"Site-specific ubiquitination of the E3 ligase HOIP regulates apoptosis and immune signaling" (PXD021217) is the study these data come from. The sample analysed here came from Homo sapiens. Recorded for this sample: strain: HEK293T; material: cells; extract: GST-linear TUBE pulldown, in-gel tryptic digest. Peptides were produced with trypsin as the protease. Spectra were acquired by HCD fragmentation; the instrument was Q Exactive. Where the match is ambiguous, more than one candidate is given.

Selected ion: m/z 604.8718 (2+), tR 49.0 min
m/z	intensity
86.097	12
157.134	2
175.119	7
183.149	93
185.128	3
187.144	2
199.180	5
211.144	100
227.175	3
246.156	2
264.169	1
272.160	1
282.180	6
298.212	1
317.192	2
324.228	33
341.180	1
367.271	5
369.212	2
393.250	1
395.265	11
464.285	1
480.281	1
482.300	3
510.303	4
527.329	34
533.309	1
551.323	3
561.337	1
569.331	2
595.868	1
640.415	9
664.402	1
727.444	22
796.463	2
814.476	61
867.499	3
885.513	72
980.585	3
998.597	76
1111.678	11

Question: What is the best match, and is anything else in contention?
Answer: PLLASSLPLAAR
Est. probability: 0.99

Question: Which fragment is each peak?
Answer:
m/z 211.144: b2
m/z 183.149: a2
m/z 998.597: y10
m/z 885.513: y9
m/z 814.476: y8
m/z 527.329: y5
m/z 324.228: b3
m/z 727.444: y7
m/z 86.097: imm. L/I
m/z 1111.678: y11
m/z 395.265: b4
m/z 640.415: y6
m/z 175.119: y1
m/z 282.180: PLA internal
m/z 367.271: a4
m/z 199.180: LL-28 internal
m/z 510.303: y5-17
m/z 227.175: LL internal
m/z 185.128: LA internal
m/z 980.585: y10-18
m/z 551.323: b6-18
m/z 867.499: y9-18
m/z 482.300: b5
m/z 157.134: LA-28 internal
m/z 796.463: y8-18
m/z 246.156: y2
m/z 317.192: y3
m/z 569.331: b6
m/z 298.212: LLA internal
m/z 664.402: b7-18
m/z 464.285: b5-18
m/z 272.160: LAS internal
m/z 595.868: parent-18^2

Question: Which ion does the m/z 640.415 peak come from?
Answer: m/z 640.415, ion y6, the last 6 residues (LPLAAR), charge 1+.